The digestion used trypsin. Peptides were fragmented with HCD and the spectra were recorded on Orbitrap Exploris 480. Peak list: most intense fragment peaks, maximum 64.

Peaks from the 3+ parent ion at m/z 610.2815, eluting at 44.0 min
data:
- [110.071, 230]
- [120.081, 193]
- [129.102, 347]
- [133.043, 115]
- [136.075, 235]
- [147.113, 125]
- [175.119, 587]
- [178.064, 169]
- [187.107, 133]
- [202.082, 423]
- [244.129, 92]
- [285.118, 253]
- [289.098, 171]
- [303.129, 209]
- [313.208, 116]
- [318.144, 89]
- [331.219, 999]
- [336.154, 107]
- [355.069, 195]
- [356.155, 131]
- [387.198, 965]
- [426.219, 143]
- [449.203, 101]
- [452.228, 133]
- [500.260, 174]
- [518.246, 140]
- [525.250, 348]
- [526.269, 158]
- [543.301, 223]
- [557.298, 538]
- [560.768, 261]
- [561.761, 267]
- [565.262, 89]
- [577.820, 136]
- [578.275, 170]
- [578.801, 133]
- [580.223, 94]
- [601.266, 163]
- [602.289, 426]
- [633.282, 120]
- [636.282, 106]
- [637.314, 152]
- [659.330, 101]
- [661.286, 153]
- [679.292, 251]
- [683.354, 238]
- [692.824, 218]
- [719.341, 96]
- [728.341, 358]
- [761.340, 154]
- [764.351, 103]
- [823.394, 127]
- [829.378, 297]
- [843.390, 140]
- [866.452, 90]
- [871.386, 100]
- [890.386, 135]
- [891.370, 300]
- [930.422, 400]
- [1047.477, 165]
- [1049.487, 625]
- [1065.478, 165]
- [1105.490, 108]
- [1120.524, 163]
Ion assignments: 175.119 -> y1 +R | 500.260 -> y4 +HST | 637.314 -> y5 +H | 823.394 -> y6 +W | 1049.487 -> y8 +PE | 525.250 -> y8^2+ | 1120.524 -> y9 +A | 560.768 -> y9^2+ | 692.824 -> y11^2+ +TY | 728.341 -> y12^2+ +A | 202.082 -> b2 +SN | 303.129 -> b3 +T | 719.341 -> y12-18^2+ | 285.118 -> b3-18 | 356.155 -> b4-18 | 244.129 -> int. TAA | 318.144 -> int. ATY-18 | 336.154 -> int. ATY | 110.071 -> immonium H | 136.075 -> immonium Y
Peptide: SNTAATYAPEWHHSTR
Match probability: 0.99
Mods: none
Calculated mass: 1827.8289 Da
Share of listed intensity explained: 34%
Backbone bonds with an ion: 10 of 15
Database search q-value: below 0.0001
Residues whose order the peaks leave open: S1-N2, T6-Y7, P9-E10, H13-T15